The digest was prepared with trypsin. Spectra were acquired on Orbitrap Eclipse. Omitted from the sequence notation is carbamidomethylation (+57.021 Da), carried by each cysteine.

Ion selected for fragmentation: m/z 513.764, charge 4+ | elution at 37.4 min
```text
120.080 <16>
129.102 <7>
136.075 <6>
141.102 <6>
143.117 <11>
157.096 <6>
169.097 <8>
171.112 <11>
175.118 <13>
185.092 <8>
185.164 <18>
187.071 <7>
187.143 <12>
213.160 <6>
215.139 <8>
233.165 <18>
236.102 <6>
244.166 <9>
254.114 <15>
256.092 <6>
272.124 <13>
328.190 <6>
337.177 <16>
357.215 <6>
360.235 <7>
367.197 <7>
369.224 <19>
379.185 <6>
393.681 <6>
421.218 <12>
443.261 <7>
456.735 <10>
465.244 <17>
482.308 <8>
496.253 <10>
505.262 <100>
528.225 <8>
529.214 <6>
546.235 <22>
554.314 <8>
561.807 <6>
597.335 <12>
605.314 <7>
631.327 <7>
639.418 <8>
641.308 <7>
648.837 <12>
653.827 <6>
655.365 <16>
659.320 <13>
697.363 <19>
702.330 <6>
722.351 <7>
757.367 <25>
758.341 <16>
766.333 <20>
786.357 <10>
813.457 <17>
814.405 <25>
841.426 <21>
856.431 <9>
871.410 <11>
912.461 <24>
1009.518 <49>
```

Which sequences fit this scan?
CTVQGLPSSLPAGETGHGKR
Chance of being right: 0.99
Close rivals: none in contention

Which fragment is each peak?
141.102 is int PA-CO, 143.117 is int GL-CO, 157.096 is int PS-CO, 169.097 is int PA, 171.112 is int GL, 175.118 is y1, 185.092 is int PS, 187.071 is int GE, 254.114 is int PSS-H2O, 272.124 is int PSS, 328.190 is y6^2, 337.177 is y10^3, 360.235 is y3, 421.218 is y8^2, 456.735 is y9^2, 465.244 is y14^3, 496.253 is y10-H2O^2, 505.262 is y10^2, 528.225 is b5-H2O, 529.214 is b5-NH3, 546.235 is b5, 554.314 is y5, 561.807 is y11^2, 605.314 is y12^2, 631.327 is a6, 641.308 is b6-H2O, 648.837 is y13^2, 655.365 is y6, 659.320 is b6, 697.363 is y14^2, 841.426 is y8, 912.461 is y9, 1009.518 is y10

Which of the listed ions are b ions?
b5 and b6.

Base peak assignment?
What appears at m/z 505.262 is y10^2, namely the last 10 residues (PAGETGHGKR), charge 2+.

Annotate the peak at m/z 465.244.
The peak at m/z 465.244 comes from y14^3, that is, the last 14 residues (PSSLPAGETGHGKR), charge 3+.